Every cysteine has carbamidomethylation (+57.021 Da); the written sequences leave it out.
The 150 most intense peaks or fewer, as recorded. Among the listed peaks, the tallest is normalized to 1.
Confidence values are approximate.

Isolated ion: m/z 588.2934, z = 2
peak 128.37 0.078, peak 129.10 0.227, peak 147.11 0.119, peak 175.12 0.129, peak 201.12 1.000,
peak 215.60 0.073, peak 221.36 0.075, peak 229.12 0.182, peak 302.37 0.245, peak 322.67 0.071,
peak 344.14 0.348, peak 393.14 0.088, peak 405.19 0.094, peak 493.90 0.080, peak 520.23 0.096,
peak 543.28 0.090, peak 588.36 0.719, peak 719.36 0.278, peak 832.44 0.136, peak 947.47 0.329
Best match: DIDLAKDEEK
Probability: 0.99
Close rivals: -
PTMs: none
Formula: C49H82N12O21
Monoisotopic mass: 1174.5717 Da
Precursor error: +0.4 ppm
Explained intensity: 63%
Species: Saccharomyces cerevisiae
Measured neutral mass: 1174.572 Da
Fragment ions: 147.11 = y1; 405.19 = y3; 520.23 = y4; 719.36 = y6; 832.44 = y7; 947.47 = y8; 229.12 = b2; 344.14 = b3; 129.10 = y1-H2O; 201.12 = a2

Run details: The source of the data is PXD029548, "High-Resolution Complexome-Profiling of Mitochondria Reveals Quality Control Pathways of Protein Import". This one is from Saccharomyces cerevisiae. Sample conditions: material: isolated mitochondria; extract: digitonin-solubilised protein complexes, blue native gel slice; fraction: gel slice 113. For digestion, trypsin was used. Spectra from Orbitrap Exploris 480.